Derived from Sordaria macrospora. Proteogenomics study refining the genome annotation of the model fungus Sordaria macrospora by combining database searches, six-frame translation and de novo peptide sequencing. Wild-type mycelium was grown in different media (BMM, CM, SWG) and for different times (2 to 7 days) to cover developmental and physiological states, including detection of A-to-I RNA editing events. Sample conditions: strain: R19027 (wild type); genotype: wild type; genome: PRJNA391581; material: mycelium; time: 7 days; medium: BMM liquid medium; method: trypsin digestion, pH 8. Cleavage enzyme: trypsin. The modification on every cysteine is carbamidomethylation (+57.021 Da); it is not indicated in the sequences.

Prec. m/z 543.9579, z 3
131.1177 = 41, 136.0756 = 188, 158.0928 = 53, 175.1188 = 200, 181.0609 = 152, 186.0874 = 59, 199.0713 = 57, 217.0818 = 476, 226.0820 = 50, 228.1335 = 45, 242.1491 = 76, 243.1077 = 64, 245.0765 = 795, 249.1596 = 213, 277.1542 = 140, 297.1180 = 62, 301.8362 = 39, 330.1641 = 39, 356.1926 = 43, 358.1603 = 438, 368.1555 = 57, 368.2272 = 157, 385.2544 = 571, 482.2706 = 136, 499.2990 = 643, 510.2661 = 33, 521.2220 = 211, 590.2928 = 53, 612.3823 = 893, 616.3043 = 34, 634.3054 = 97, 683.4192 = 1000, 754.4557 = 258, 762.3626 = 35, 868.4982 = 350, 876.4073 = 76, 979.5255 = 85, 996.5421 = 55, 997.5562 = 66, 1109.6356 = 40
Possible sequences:
1. DELYLQNAALNPLR, 99%
Molecular formula: C72H116N20O23 | Calculated mass: 1628.8522 Da | Bond coverage: 11 of 13 | Measured neutral mass: 1628.852 Da | Residues the ladder does not order: D1-E2, P12-L13
Fragment assignments: Imm-Y = 136.0756; y1-NH3 = 158.0928; y1 = 175.1188; int(NA) = 186.0874; a2 = 217.0818; int(LN) = 228.1335; int(LQ) = 242.1491; int(QN) = 243.1077; b2 = 245.0765; int(LY-CO) = 249.1596; int(LY) = 277.1542; a3 = 330.1641; int(LQN) = 356.1926; b3 = 358.1603; y3-NH3 = 368.2272; y3 = 385.2544; y4-NH3 = 482.2706; y4 = 499.2990; b4 = 521.2220; y5 = 612.3823; b5 = 634.3054; y6 = 683.4192; y7 = 754.4557; b6 = 762.3626; y8 = 868.4982; b7 = 876.4073; y9-NH3 = 979.5255; y10 = 1109.6356